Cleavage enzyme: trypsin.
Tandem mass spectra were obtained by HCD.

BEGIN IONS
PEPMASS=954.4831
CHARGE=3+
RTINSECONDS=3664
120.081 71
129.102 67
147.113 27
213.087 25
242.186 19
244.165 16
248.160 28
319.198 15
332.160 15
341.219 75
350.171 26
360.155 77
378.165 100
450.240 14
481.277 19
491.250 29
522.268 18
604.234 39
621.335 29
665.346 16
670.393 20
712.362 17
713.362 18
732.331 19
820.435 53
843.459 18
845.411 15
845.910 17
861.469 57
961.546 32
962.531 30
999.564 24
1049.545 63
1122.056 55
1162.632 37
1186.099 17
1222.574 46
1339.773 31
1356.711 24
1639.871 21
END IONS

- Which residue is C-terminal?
  Lysine (K).

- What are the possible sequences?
  - [Acetyl]-TSFIKPYNNDPSVGHLSTPVTSSAATK (prob. 99%)

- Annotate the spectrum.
  147.113 y1, 248.160 y2, 319.198 y3, 665.346 y7, 861.469 y9, 1049.545 y11, 1162.632 y12, 1356.711 y14, 1639.871 y17, 820.435 y17++, 1122.056 y22++, 1186.099 y23++, 378.165 b3, 491.250 b4, 1222.574 b10, 129.102 y1-H2O, 843.459 y9-H2O, 213.087 b2-H2O, 360.155 b3-H2O, 350.171 a3, 242.186 internal IK, 604.234 internal PYNND, 120.081 F immonium